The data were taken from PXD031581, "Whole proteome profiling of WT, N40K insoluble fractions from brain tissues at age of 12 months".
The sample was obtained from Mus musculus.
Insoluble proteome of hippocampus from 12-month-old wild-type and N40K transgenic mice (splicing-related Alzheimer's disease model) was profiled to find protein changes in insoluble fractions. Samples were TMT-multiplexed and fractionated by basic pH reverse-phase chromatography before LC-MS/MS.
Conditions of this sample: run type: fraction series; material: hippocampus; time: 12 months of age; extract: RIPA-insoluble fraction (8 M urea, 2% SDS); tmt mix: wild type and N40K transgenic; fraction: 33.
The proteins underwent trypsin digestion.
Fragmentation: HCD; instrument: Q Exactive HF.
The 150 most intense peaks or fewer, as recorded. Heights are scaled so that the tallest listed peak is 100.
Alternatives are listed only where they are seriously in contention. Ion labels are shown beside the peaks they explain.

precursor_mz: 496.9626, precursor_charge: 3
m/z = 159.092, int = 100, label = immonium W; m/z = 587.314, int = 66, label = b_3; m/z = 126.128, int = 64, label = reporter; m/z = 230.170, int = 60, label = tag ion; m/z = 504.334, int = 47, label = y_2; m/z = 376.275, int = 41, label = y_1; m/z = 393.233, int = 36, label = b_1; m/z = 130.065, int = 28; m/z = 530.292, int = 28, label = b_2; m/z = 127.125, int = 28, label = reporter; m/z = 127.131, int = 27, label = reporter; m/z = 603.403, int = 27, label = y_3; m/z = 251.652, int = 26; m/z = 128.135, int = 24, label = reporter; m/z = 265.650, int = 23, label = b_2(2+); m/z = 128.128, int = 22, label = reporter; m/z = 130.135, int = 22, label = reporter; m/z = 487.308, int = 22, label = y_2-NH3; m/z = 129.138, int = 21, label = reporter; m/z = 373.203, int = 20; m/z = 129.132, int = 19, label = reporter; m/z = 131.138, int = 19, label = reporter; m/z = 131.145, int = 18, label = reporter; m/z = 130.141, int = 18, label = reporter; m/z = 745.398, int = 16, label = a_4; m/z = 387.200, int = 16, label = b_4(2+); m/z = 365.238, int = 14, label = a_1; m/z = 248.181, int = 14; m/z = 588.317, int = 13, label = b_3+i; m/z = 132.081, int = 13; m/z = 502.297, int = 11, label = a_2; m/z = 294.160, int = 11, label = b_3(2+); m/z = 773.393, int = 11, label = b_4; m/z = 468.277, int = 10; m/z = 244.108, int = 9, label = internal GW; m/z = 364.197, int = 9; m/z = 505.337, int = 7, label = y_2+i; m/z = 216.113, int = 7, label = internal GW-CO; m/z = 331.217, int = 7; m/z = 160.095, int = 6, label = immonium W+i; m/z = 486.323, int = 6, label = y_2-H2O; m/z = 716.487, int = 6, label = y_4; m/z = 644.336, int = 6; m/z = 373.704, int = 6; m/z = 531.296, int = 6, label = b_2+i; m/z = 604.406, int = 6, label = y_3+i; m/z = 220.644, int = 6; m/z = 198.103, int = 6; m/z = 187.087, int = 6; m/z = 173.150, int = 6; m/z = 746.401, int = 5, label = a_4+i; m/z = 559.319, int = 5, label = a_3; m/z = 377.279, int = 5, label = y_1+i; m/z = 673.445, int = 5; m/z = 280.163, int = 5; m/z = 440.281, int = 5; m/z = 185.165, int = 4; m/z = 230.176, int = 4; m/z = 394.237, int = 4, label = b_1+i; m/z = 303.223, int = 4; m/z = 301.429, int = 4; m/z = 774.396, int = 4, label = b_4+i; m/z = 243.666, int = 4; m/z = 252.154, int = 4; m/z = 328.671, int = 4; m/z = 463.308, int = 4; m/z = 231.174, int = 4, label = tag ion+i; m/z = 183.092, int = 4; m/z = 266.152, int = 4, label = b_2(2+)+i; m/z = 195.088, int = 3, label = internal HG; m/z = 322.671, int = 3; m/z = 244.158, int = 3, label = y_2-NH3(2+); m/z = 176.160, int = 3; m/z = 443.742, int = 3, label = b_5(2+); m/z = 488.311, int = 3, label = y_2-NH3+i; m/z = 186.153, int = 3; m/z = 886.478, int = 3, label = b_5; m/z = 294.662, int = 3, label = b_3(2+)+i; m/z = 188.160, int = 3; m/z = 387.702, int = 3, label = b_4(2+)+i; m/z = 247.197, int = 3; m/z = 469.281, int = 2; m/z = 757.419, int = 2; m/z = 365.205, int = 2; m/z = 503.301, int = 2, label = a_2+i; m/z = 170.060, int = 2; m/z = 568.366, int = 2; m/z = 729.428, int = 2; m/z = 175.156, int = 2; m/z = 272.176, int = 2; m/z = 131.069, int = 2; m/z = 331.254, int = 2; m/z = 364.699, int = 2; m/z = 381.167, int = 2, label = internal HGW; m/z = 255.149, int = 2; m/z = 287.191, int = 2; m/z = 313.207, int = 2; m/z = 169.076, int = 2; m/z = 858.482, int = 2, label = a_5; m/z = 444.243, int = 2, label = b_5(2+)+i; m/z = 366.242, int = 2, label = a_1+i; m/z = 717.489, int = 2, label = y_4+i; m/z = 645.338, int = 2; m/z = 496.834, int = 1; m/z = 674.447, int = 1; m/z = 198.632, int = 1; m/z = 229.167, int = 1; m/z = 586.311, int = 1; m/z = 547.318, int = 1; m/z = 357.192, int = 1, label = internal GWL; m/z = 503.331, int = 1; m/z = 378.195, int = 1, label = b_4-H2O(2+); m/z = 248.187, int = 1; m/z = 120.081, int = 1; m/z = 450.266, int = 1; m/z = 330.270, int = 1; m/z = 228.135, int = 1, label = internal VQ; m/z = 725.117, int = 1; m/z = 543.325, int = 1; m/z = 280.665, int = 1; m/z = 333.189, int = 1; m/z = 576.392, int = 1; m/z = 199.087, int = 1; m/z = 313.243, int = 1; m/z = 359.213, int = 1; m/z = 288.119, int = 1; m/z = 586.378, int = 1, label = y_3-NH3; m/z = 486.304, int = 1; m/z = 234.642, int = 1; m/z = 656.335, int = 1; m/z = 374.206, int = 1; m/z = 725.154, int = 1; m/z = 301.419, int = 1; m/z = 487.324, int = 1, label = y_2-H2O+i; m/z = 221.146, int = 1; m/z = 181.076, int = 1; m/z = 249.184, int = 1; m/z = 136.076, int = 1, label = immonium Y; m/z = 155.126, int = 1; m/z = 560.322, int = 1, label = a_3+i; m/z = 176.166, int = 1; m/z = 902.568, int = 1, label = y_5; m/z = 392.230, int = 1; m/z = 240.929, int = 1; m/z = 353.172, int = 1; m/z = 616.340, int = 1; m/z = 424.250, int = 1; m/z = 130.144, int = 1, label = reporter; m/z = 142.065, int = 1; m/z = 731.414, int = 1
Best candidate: [TMT6plex]-YHGWLVQK[TMT6plex] 99%
Elemental formula: C66[13C]8H111N15[15N]2O15
Monoisotopic mass: 1487.8655 Da
Error: +0.3 ppm
Bonds covered: 7 of 7
Source protein: Glycolipid transfer protein (Gltp, Q9JL62)